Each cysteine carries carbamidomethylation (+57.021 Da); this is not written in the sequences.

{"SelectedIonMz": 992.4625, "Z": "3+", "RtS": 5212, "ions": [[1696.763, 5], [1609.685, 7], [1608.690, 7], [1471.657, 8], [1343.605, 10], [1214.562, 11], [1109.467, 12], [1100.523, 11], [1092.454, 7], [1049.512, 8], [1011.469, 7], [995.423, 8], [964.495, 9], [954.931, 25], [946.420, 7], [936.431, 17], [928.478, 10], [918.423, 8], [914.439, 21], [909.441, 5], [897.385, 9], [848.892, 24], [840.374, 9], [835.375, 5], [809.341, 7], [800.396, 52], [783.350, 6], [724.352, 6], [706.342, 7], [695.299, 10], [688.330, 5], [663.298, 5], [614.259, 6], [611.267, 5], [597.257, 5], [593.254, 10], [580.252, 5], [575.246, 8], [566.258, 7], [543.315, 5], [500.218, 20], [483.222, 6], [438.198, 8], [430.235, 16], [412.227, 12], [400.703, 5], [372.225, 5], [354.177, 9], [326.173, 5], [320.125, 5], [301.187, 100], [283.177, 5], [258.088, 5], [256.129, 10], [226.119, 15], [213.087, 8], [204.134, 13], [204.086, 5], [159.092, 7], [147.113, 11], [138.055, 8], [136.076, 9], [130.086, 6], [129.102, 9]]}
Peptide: SSVSSYLETIPDPQQENWNPCLEPGK [high]
Modified residues: only the fixed ones | Elemental formula: C129H195N33O46S | Theoretical neutral mass: 2974.3655 Da | Error: +0.1 ppm | Intensity explained: 74% | Cleavages seen: 15 of 25 | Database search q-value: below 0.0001 | Source protein: Biotinidase (A0A8C4ELY3) | Position in protein: 112-137 | Precursor neutral mass: 2974.366 Da | Residues the ladder does not order: S1-Y6, E8-T9, P11-D12, P13-Q14, P20-C21, L22-E23
Identified fragments: y1-18 = 129.102; y1-17 = 130.086; Imm-Y = 136.076; y1 = 147.113; Imm-W = 159.092; y2 = 204.134; internal-PD = 213.087; internal-PQ = 226.119; b3-18 = 256.129; y3-18 = 283.177; y3 = 301.187; internal-IPD = 326.173; internal-PQQ = 354.177; y7^2 = 400.703; internal-PDPQ = 438.198; internal-PQQE = 483.222; internal-PCLE = 500.218; y5 = 543.315; internal-PDPQQ = 566.258; b6-18 = 593.254; b6 = 611.267; y11-18^2 = 663.298; internal-PDPQQE = 695.299; b7-18 = 706.342; b7 = 724.352; y7 = 800.396; b8-18 = 835.375; y14-17^2 = 840.374; y14^2 = 848.892; y8 = 914.439; b9-18 = 936.431; y16-17^2 = 946.420; y16^2 = 954.931; y17^2 = 1011.469; b10-18 = 1049.512; y9 = 1100.523; y10 = 1214.562; y11 = 1343.605; y12 = 1471.657; y14 = 1696.763

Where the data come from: The sample was obtained from Dicentrarchus labrax. Recorded for this sample: material: blood serum. Cleaved with trypsin. Spectra from Orbitrap Exploris 480.